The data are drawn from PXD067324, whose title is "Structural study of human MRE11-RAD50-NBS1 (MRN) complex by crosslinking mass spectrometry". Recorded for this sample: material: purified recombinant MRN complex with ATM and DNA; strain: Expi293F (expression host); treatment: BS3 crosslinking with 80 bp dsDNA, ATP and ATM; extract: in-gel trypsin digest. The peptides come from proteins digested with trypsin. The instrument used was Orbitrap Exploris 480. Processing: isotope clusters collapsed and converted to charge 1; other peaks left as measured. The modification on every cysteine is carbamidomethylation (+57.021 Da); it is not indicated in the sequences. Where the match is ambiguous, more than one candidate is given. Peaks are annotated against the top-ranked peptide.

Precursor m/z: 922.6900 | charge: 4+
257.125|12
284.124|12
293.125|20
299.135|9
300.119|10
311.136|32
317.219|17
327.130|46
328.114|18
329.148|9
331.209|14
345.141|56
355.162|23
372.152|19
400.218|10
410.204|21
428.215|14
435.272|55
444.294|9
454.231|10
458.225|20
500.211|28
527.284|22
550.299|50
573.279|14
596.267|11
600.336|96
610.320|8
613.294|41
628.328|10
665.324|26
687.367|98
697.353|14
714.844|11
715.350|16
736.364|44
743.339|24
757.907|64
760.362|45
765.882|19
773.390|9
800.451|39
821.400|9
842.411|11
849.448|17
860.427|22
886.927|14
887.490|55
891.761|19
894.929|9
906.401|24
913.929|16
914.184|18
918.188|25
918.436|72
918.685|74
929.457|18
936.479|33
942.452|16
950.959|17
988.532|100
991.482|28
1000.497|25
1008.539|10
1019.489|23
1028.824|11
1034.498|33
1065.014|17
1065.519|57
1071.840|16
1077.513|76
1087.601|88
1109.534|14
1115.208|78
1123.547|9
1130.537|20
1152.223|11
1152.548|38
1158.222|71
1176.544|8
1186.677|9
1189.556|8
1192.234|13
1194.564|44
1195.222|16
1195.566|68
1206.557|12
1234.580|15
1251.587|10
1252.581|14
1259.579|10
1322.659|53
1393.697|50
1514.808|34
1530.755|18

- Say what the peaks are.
  435.272 = y3 +LFR; 550.299 = y4 +D; 665.324 = y5 +D; 736.364 = y6 +A; 849.448 = y7 +L; 936.479 = y8 +S; 1065.519 = y9 +E; 1194.564 = y10 +E; 1322.659 = y11 +K; 1393.697 = y12 +A; 697.353 = y12^2+; 1530.755 = y13 +H; 765.882 = y13^2+; 886.927 = y15^2+ +NQ; 950.959 = y16^2+ +Q; 1000.497 = y17^2+ +V; 1065.014 = y18^2+ +E; 1130.537 = y19^2+ +M; 891.761 = y22^3+ +RQE; 929.457 = y23^3+ +L; 991.482 = y24^3+ +W; 1034.498 = y25^3+ +E; 1077.513 = y26^3+ +E; 1115.208 = y27^3+ +L; 1158.222 = y28^3+ +E; 345.141 = b3 +NTE; 458.225 = b4 +L; 714.844 = b11^2+; 1176.544 = y10-H2O; 821.400 = y14-NH3^2+; 942.452 = y16-NH3^2+; 327.130 = b3-H2O; 328.114 = b3-NH3; 918.188 = precursor-H2O^4+; 918.436 = precursor-NH3^4+; 715.350 = b11^2+ M+1; 918.685 = precursor-NH3^4+ M+1

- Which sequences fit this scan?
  {"NTELEEWLRQEMEVQNQHAKEESLADDLFR": "99%"}

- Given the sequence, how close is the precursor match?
  The calculated value is m/z 922.6891, and the resulting error is +1.0 ppm.

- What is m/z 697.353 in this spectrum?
  The ion observed at m/z 697.353 is y12^2+. It represents the last 12 residues (AKEESLADDLFR), charge 2+.

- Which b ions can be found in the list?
  b3, b4 and b11.

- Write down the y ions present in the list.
  y3, y4, y5, y6, y7, y8, y9, y10, y11, y12, y13, y15, y16, y17, y18, y19, y22, y23, y24, y25, y26, y27 and y28.